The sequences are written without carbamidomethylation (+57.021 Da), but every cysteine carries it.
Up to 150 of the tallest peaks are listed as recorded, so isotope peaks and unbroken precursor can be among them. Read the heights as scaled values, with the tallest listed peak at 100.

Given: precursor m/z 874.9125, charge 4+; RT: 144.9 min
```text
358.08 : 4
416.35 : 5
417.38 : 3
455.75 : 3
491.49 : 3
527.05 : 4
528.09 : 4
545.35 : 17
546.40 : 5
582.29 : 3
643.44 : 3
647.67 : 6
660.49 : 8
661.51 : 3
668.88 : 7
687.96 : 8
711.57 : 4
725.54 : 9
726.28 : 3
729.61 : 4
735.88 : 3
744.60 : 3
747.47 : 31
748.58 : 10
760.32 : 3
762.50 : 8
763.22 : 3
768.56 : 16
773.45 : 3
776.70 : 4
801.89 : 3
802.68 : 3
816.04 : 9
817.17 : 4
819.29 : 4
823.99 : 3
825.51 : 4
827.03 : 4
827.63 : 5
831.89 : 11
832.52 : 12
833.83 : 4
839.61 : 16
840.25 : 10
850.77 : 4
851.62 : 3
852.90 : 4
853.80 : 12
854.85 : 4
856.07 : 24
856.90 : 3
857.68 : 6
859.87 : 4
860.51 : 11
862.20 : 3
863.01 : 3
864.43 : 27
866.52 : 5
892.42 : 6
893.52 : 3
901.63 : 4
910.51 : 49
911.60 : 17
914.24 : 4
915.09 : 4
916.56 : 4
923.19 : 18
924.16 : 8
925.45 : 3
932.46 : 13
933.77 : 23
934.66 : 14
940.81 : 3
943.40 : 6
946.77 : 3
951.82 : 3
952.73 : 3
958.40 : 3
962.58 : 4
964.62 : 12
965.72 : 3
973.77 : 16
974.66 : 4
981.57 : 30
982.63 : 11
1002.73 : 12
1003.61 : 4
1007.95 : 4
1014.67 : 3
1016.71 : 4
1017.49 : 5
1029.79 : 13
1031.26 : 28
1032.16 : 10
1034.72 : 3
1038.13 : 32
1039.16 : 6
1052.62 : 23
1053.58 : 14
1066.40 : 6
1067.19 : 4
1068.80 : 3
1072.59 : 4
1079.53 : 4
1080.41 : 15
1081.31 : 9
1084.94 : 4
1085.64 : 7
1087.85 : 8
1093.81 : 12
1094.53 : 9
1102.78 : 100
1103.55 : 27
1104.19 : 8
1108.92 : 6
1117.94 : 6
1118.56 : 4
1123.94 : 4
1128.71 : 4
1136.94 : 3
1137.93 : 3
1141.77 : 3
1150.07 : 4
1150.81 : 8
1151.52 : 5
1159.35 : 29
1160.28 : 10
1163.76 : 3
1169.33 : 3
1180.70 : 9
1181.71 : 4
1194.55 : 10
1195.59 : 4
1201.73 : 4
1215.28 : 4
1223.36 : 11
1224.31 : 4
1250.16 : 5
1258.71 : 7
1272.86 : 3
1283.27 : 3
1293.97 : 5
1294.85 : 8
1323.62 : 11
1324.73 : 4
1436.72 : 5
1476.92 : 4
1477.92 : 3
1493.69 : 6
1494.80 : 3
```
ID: [+43.0058]-EQGVRFGDFDEIGHDVTEELQAAYSDERLK
Estimated confidence: likely
Identified fragments: b19++ at 1102.78; y7 at 910.51; b18++ at 1038.13; y6 at 747.47; y8 at 981.57; b20++ at 1159.35; y18++ at 1031.26; b15-H2O++ at 864.43; y22+++ at 856.07; y9 at 1052.62; b16++ at 923.19; y4 at 545.35; y7 isotope at 911.60; b22+++ at 839.61; y20+++ at 768.56; b17++ at 973.77; y9 isotope at 1053.58; b8 at 932.46; b17-H2O++ or y8-NH3 at 964.62; y17++ at 1002.73; b11 at 1323.62; y8 isotope at 982.63; b21++ at 1223.36; y6 isotope at 748.58; b10 at 1194.55; y19+++ at 725.54; b14++ or b21+++ at 816.04; y10 at 1180.70; y18+++ at 687.96; y19++ at 1087.85; y5 at 660.49; b13 at 1493.69; y4 isotope at 546.40; b12 at 1436.72; y3 at 416.35; b11 isotope at 1324.73; b10 isotope at 1195.59; b9 at 1079.53; y10 isotope at 1181.71; b13 isotope at 1494.80; y5 isotope at 661.51

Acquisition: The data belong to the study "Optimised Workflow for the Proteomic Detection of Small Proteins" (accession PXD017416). Species: Bacillus subtilis subsp. subtilis str. 168. Conditions of this sample: strain: 168 trp+; material: cells; extract: Lys-C digest; method: LTQ Orbitrap Elite, CID. The peptide ions were fragmented by CID. Fragment tolerance: 0.5 m/z.